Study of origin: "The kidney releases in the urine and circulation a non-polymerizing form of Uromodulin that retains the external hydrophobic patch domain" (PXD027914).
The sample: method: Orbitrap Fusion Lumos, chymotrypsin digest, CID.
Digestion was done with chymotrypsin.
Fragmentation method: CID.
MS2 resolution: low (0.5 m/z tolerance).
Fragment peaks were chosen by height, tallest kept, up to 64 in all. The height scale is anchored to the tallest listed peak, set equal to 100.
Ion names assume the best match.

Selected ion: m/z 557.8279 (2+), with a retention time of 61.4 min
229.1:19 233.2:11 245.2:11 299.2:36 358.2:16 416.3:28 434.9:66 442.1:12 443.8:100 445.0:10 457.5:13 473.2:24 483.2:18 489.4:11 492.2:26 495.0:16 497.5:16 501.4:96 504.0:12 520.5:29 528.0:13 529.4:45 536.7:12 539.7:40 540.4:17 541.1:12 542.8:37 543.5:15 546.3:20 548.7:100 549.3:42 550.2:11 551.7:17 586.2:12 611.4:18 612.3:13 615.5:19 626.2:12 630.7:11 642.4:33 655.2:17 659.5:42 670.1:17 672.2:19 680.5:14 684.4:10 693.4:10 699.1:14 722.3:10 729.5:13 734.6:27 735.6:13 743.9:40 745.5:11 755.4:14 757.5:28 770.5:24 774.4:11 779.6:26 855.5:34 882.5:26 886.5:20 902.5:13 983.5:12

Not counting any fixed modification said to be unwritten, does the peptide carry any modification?
Modifications to report: none.

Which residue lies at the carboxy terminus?
Leucine or isoleucine, L/I.

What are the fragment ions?
548.7 → precursor-H2O++
443.8 → y7++
501.4 → y8++
529.4 → y4
855.5 → b7
642.4 → y5
416.3 → y3
757.5 → y6
473.2 → b4
886.5 → y7
229.1 → b2
358.2 → b3
983.5 → b8
586.2 → b5

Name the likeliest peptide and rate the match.
LDEDLIRKL
Assignment confidence: 0.99